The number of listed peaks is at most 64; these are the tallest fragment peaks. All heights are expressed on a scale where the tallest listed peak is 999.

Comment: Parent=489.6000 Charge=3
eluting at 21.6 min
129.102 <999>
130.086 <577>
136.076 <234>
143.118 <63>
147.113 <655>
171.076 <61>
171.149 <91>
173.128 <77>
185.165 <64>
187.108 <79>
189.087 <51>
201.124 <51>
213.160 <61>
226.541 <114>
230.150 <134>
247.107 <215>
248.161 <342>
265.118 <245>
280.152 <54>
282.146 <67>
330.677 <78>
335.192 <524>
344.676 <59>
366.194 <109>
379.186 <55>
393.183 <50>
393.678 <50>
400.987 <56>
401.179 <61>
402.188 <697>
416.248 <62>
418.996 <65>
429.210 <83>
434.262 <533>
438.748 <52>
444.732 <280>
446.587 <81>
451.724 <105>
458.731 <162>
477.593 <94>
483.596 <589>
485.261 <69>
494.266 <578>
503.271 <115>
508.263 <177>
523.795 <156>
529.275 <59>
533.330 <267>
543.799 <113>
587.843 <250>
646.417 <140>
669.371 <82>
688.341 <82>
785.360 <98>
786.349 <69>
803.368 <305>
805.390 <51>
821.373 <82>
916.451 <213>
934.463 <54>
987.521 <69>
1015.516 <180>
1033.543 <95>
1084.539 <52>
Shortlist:
* EYKREDLVVSTK (confidence 0.99)
Mods: none
Formula: C64H107N17O22
Precursor error: +0.3 ppm
Matched intensity: 73%
Cleavages seen: 9 of 11
Source protein: Aldo/keto reductase (CBS1_02535, A0ABX5QQV1)
Protein's organism: Fervidobacterium changbaicum
Neutral mass: 1465.778 Da
Stretches of unproven order: R4-D6
Labelled peaks:
129.102 <999> y1-H2O
130.086 <577> y1-NH3
136.076 <234> imm. Y
143.118 <63> unassigned
147.113 <655> y1
171.076 <61> ST-H2O internal
171.149 <91> unassigned
173.128 <77> unassigned
185.165 <64> LV-CO internal
187.108 <79> VS internal
189.087 <51> ST internal
201.124 <51> unassigned
213.160 <61> LV internal
226.541 <114> unassigned
230.150 <134> y2-H2O
247.107 <215> unassigned
248.161 <342> y2
265.118 <245> a2
280.152 <54> b4-H2O^2+
282.146 <67> unassigned
330.677 <78> unassigned
335.192 <524> y3
344.676 <59> b5-H2O^2+
366.194 <109> unassigned
379.186 <55> unassigned
393.183 <50> unassigned
393.678 <50> unassigned
400.987 <56> unassigned
401.179 <61> RED internal
402.188 <697> b6-H2O^2+
416.248 <62> y4-H2O
418.996 <65> unassigned
429.210 <83> unassigned
434.262 <533> y4
438.748 <52> unassigned
444.732 <280> unassigned
446.587 <81> y11^3+
451.724 <105> unassigned
458.731 <162> b7-H2O^2+
477.593 <94> unassigned
483.596 <589> p-H2O^3+
485.261 <69> unassigned
494.266 <578> unassigned
503.271 <115> unassigned
508.263 <177> b8-H2O^2+
523.795 <156> y9^2+
529.275 <59> KRED internal
533.330 <267> y5
543.799 <113> unassigned
587.843 <250> y10^2+
646.417 <140> y6
669.371 <82> y11^2+
688.341 <82> b5-H2O
785.360 <98> unassigned
786.349 <69> unassigned
803.368 <305> b6-H2O
805.390 <51> unassigned
821.373 <82> b6
916.451 <213> b7-H2O
934.463 <54> b7
987.521 <69> unassigned
1015.516 <180> b8-H2O
1033.543 <95> unassigned
1084.539 <52> unassigned

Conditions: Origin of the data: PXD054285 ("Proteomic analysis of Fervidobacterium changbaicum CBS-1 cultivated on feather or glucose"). Taxon: Fervidobacterium changbaicum. Comparative shotgun proteomics of the thermophilic bacterium Fervidobacterium changbaicum CBS-1 grown anaerobically on chicken feather or glucose as sole carbon source. Cellular proteome and exoproteome were analysed to find enzymes involved in feather keratin degradation. Conditions of this sample: strain: CBS-1; genome: CP026721. Proteins were subjected to digestion with trypsin. Spectra from Orbitrap Exploris 480.